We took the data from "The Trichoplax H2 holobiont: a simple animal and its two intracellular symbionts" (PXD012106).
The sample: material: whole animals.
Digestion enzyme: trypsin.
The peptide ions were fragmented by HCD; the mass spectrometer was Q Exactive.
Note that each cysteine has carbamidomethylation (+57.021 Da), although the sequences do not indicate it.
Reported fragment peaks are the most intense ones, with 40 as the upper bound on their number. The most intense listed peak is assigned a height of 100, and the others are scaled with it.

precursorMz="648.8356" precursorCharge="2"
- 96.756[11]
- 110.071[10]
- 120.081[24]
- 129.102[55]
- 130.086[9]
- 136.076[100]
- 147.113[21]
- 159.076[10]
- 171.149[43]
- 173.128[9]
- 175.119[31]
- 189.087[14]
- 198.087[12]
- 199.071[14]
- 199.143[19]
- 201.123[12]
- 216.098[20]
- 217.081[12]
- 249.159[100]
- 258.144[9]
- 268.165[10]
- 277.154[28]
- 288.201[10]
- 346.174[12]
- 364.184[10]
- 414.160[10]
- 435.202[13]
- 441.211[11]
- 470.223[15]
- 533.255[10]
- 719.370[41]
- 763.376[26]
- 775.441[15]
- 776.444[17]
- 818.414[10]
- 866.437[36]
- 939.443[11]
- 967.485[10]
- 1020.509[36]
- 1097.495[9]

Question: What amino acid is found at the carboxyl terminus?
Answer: Residue: lysine (K).

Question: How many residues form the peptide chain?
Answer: It has 11 residues.

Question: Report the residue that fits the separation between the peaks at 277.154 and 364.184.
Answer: They sit 87.030 apart, and that matches serine (S) (residue mass 87.032).

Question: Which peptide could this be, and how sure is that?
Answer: YLSAVTNLCQK
Probability: 99%
Other candidates: none close

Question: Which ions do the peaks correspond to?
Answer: 129.102 is y1-H2O | 130.086 is y1-NH3 | 136.076 is imm. Y | 147.113 is y1 | 159.076 is int. SA | 173.128 is int. LS-CO | 198.087 is int. TN-H2O | 201.123 is int. LS | 216.098 is int. TN | 249.159 is a2 | 258.144 is y2-NH3 | 277.154 is b2 | 346.174 is b3-H2O | 364.184 is b3 | 435.202 is y3 | 763.376 is y6 | 1020.509 is y9

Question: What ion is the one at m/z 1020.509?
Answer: Ion: y9. m/z: 1020.509. Corresponds to the last 9 residues (SAVTNLCQK), charge 1+.

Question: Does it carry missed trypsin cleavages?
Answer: Zero missed sites.

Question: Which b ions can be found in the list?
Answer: b2 and b3.

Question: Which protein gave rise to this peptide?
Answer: Cytochrome P450 (TRIADDRAFT_34712, B3SEV3, Trichoplax adhaerens), residues 34 to 44; it is shared, with other genes numbering 1.